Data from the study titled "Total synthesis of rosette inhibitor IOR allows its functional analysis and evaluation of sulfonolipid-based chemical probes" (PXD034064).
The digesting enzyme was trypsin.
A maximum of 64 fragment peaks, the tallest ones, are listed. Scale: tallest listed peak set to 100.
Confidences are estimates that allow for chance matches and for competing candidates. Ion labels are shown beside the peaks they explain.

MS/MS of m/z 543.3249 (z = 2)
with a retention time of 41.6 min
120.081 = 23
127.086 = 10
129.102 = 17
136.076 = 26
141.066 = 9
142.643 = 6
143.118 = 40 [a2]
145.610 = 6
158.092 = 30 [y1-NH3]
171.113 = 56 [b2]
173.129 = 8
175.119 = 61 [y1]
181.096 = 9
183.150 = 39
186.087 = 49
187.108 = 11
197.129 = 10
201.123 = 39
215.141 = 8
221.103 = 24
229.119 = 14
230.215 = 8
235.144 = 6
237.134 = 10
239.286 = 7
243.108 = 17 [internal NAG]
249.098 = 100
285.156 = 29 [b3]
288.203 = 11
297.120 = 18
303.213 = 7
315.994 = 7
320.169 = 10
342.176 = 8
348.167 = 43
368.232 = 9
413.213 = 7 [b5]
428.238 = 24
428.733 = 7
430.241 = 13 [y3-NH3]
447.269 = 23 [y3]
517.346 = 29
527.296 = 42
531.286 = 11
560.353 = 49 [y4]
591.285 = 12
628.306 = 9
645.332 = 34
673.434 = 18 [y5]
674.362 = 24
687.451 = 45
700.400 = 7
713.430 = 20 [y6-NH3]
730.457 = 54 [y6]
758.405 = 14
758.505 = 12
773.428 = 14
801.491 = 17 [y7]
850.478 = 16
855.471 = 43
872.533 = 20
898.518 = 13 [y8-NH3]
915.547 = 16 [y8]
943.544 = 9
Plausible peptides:
1) VANAGILTK[Carbamyl]R: fairly high
Mods: carbamylation on K9; Calculated monoisotopic mass: 1084.6353 Da; Explained intensity: 34%; Bonds covered: 7 of 9; Source protein: Thop1 protein (PTSG_13259, F2UG91); Residues: 543-552; Residues the ladder does not order: V1-A2, T8-K9